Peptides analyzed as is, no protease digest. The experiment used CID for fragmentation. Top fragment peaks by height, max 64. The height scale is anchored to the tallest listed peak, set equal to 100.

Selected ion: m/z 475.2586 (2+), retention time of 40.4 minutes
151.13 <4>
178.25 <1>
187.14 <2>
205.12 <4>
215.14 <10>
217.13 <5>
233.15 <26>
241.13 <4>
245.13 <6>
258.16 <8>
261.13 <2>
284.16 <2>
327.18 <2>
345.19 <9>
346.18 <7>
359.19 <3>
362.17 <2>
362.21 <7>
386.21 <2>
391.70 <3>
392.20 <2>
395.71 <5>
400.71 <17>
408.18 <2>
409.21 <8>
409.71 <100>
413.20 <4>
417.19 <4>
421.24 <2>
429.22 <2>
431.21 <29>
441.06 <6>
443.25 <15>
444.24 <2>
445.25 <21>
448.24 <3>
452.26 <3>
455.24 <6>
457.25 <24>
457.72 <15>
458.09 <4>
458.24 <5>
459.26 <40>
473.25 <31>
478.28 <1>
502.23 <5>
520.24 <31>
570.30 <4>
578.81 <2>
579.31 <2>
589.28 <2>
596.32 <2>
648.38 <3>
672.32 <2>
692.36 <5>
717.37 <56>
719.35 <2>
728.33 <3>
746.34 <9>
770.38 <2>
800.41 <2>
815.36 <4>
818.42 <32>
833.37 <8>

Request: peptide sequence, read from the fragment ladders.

For precursor m/z 475.2586 and charge 2+: neutral mass 948.503 Da.

b series, read from the N-terminus, starting from a proton (1.007):
b2 258.16: +257.15 = perhaps E + K, or R + T (order unknown)
b3 345.19: +87.03 = S
b4 473.25: +128.06 = Q
b5 570.30: +97.05 = P
b6 717.37: +147.07 = F
b7 818.42: +101.05 = T
Gap from the last b ion to MH+ - H2O: 113.08 = L/I

These steps get as far as [gap 257.15]SQPFTL, leaving the gaps open. L = Leu or Ile.

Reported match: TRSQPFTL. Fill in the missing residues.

257.15 = TR (calculated 257.149)
Calculated mass 948.503 Da; observed 948.503 Da.

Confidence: firm
Peak labels: 215.14 y2-18, 217.13 int. PF-28, 233.15 y2, 241.13 b2-17, 245.13 int. PF, 258.16 b2, 327.18 b3-18, 345.19 b3, 346.18 int. PFT, 359.19 b6^2+, 362.21 y3-18, 400.71 b7-18^2+, 409.71 b7^2+, 445.25 a4, 455.24 b4-18, 459.26 y4-18, 473.25 b4, 570.30 b5, 692.36 y6, 717.37 b6, 800.41 b7-18, 818.42 b7
Likely interfering peptide: M[Oxidation]LTGTPESV (2+, m/z 475.73): 205.12 y2, 261.13 b2, 362.17 b3, 431.21 y4, 520.24 b5, 589.28 y6, 746.34 b7, 833.37 b8